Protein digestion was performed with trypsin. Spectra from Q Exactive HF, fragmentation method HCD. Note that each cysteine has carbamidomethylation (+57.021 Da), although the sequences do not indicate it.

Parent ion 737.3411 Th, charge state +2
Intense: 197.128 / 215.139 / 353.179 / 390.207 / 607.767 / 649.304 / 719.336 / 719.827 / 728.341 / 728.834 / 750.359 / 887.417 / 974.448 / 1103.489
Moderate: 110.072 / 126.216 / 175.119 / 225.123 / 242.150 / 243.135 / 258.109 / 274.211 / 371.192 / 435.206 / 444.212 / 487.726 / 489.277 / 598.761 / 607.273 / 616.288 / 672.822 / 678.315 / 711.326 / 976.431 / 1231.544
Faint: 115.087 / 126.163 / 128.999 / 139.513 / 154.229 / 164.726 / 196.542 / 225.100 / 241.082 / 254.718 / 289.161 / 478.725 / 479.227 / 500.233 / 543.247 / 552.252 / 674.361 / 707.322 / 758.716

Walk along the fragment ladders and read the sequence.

The neutral mass of the precursor (m/z 737.3411, 2+) is 1472.668 Da.

Reading the y ions from the C-terminus, with water plus a proton (19.018) as the start:
y1 175.119: +156.101 = R
y2 289.161: +114.042 = N
y3 390.207: +101.046 = T
y4 489.277: +99.070 = V
y5 649.304: +160.027 = C(+57.02)
y6 750.359: +101.055 = T
y7 887.417: +137.058 = H
y8 974.448: +87.031 = S
y9 1103.489: +129.041 = E
y10 1231.544: +128.055 = Q
The gap from the last y ion to the whole peptide (MH+) is 242.13, which corresponds to a gap that could be E + L/I, or K + N

b series, read from the N-terminus, beginning at a proton (1.007):
b2 243.135: +242.128 = a gap that could be E + L/I, or K + N
b3 371.192: +128.057 = Q
b4 500.233: +129.041 = E

So far the sequence reads [242.128]QESHTCVTNR, with masses in place of the unread parts.

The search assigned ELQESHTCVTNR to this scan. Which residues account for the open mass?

Gap 242.128 -> EL (242.127)
Total: 1472.668 Da calculated, 1472.668 Da from the precursor.

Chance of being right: 99%
Peak identities:
y1: 175.119
y2: 289.161
y3: 390.207
y4: 489.277
y5: 649.304
y6: 750.359
y7: 887.417
y7²⁺: 444.212
y8: 974.448
y8²⁺: 487.726
y9: 1103.489
y9²⁺: 552.252
y10: 1231.544
y10²⁺: 616.288
y11²⁺: 672.822
b2: 243.135
b3: 371.192
b4: 500.233
y7-H2O²⁺: 435.206
y8-H2O²⁺: 478.725
y9-H2O²⁺: 543.247
y10-H2O²⁺: 607.273
y10-NH3²⁺: 607.767
b2-H2O: 225.123
b3-H2O: 353.179
a2: 215.139
p-H2O²⁺: 728.341
p-NH3²⁺: 728.834
SH internal: 225.100
LQ internal: 242.150
QE internal: 258.109
immonium H: 110.072